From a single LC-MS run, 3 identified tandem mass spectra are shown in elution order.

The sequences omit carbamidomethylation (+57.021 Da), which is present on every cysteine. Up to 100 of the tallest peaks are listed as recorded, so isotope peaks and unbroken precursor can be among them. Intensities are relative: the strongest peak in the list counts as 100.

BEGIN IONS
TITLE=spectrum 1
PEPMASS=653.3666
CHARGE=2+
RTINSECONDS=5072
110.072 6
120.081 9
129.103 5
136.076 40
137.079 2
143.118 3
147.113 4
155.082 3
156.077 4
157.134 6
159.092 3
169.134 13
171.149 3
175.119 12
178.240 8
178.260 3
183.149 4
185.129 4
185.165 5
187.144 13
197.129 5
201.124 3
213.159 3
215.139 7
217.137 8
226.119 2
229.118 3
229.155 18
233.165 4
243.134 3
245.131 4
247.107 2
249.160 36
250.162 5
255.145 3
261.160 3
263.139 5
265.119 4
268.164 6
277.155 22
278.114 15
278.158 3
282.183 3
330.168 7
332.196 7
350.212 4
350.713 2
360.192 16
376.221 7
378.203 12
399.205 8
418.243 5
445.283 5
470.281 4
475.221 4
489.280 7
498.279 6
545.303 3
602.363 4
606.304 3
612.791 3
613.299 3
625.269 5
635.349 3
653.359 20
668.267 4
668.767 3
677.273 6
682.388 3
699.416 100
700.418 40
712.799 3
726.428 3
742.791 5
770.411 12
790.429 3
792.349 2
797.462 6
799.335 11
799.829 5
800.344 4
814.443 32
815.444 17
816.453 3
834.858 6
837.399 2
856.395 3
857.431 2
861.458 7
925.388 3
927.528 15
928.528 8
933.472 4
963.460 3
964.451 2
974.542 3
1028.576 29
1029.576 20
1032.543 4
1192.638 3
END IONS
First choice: LYTIDPLASVGR picked at isotope +1 (99%)
Peak annotations: 136.076 = imm Y; 137.079 = imm Y M+1; 157.134 = int. LA-CO; 175.119 = y1; 185.129 = int. LA; 187.144 = int. TI-CO; 197.129 = int. TI-H2O; 201.124 = int. ID-CO; 215.139 = int. TI; 229.118 = int. ID; 247.107 = int. YT-H2O; 249.160 = a2; 250.162 = a2 M+1; 265.119 = int. YT; 277.155 = b2; 278.158 = b2 M+1; 282.183 = int. PLA; 330.168 = int. TID; 350.212 = y7^2+; 350.713 = y7^2+ M+1; 360.192 = b3-H2O; 378.203 = b3; 418.243 = y4; 489.280 = y5; 602.363 = y6; 682.388 = y7-NH3; 699.416 = y7; 700.418 = y7 M+1; 814.443 = y8; 815.444 = y8 M+1; 816.453 = y8 M+2; 927.528 = y9; 928.528 = y9 M+1; 1028.576 = y10; 1029.576 = y10 M+1

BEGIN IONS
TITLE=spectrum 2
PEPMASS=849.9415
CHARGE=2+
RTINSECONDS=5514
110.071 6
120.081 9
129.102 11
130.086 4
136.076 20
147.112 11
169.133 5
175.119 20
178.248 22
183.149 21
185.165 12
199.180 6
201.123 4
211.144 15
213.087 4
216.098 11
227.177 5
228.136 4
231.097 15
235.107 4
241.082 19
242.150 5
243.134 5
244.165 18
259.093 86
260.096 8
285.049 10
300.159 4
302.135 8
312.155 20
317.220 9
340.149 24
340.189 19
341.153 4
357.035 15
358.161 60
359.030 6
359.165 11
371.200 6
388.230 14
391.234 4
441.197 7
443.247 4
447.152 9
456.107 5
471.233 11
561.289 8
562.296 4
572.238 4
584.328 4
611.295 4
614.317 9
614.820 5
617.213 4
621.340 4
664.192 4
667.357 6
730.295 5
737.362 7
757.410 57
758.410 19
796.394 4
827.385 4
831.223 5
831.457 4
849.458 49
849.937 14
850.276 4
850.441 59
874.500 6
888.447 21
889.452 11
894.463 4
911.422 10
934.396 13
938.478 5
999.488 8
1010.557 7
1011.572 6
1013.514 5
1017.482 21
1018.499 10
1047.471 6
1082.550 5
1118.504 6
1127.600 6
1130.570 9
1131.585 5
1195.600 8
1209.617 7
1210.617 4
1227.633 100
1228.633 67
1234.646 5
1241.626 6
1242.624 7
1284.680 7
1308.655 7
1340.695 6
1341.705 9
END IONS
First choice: EEVIPLEMPVEDGLK picked at isotope +1 (99%)
Peak annotations: 129.102 = y1-H2O; 130.086 = y1-NH3; 147.112 = y1; 183.149 = int. IP-CO; 211.144 = int. IP; 231.097 = a2; 241.082 = b2-H2O; 243.134 = int. LE; 259.093 = b2; 260.096 = b2 M+1; 317.220 = y3; 340.149 = b3-H2O; 340.189 = int. PLE; 341.153 = b3-H2O M+1; 358.161 = b3; 359.165 = b3 M+1; 441.197 = int. PVED; 561.289 = y5; 562.296 = y5 M+1; 614.317 = y11^2+; 614.820 = y11^2+ M+1; 757.410 = y7; 758.410 = y7 M+1; 888.447 = y8; 889.452 = y8 M+1; 999.488 = y9-H2O; 1017.482 = y9; 1130.570 = y10; 1209.617 = y11-H2O; 1210.617 = y11-H2O M+1; 1227.633 = y11; 1228.633 = y11 M+1; 1340.695 = y12; 1341.705 = y12 M+1

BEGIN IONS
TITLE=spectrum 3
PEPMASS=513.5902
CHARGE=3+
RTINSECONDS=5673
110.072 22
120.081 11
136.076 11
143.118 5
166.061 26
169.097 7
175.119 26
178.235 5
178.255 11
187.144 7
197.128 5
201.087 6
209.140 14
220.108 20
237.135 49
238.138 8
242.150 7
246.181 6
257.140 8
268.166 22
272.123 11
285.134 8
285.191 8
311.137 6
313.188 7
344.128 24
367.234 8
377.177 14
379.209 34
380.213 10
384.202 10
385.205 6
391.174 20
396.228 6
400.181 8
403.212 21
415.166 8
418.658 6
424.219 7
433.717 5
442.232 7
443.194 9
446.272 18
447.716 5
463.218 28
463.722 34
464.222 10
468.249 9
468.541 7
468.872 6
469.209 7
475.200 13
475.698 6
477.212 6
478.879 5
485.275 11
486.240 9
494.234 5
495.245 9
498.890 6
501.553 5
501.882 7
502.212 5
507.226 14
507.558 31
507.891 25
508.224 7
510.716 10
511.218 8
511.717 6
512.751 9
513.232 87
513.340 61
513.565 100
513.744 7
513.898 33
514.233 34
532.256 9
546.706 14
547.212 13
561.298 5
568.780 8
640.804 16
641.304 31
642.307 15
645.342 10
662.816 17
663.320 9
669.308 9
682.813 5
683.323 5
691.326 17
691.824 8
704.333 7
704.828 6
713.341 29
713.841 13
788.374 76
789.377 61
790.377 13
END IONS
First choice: LTATLNELLEPMR plus a calcium ion in place of two protons (+37.947 Da), site not determined (90%)
Peak annotations: 175.119 = y1; 187.144 = a2; 197.128 = b2-H2O; 268.166 = b3-H2O; 385.205 = y3-H2O; 403.212 = y3; 463.218 = y7^2+; 532.256 = y4; 645.342 = y5; 662.816 = y11^2+; 663.320 = y11^2+ M+1; 704.333 = y12-H2O^2+; 713.341 = y12^2+; 713.841 = y12^2+ M+1

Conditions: In terms of species, the sample is from Moorella thermoacetica ATCC 39073. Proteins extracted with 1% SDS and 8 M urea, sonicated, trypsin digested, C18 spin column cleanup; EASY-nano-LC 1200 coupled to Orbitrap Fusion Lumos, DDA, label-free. Conditions of this sample: strain: ATCC 39073. The proteins underwent trypsin digestion. For these measurements the instrument was Orbitrap Fusion Lumos and fragmentation was done by HCD.